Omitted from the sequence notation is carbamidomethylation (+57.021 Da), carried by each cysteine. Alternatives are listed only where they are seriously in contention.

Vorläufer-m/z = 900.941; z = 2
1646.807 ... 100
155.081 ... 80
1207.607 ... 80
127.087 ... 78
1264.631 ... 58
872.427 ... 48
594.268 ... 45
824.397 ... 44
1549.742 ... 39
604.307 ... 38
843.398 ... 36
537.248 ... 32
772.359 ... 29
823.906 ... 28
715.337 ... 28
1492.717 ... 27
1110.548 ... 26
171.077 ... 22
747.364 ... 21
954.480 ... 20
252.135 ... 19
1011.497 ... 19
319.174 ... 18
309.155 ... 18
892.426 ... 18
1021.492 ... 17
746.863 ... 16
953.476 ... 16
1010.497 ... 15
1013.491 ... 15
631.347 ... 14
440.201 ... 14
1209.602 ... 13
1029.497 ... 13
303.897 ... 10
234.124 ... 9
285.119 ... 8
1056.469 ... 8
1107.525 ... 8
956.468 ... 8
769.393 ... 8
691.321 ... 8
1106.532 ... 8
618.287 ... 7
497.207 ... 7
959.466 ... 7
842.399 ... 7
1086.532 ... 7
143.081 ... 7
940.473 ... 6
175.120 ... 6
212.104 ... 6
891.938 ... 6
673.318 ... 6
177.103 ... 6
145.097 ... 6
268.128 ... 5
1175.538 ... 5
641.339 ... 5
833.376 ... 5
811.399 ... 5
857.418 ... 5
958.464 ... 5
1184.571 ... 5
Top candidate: GPPGPMGPPGLAGPP[+15.9949]GESGR
Chance of being right: 70%
Close rivals: none
Measured neutral mass: 1799.867 Da
Matched peaks:
y1: 175.12
y3: 319.17
y6: 618.29
y7: 715.34
y8: 772.36
y9: 843.40
y10: 956.47
y11: 1013.49
y12: 1110.55
y13: 1207.61
y13++: 604.31
y14: 1264.63
y16: 1492.72
y16++: 746.86
y17: 1549.74
y18: 1646.81
y18++: 823.91
y19++: 872.43
b2: 155.08
b3: 252.14
b4: 309.16
b6: 537.25
b7: 594.27
b8: 691.32
b11: 958.46
b13: 1086.53
b3-H2O: 234.12
b8-H2O: 673.32
b11-H2O: 940.47
b12-H2O: 1011.50
a2: 127.09
parent-H2O++: 891.94
parent-NH3++: 892.43
internal P[+15.9949]G-CO: 143.08
internal P[+15.9949]G: 171.08
internal GPP[+15.9949]: 268.13
y16++ iso1: 747.36

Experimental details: Sample from Mus musculus. The sample: strain: C57BL/6J; genotype: wild type; material: peritoneum; site: distant wound; treatment: surface matrix labeling with NHS-biotin and distant injury; time: 24 hours post injury; extract: streptavidin pulldown of biotin-labeled matrix. Digest: trypsin. Acquisition: HCD on Q Exactive HF.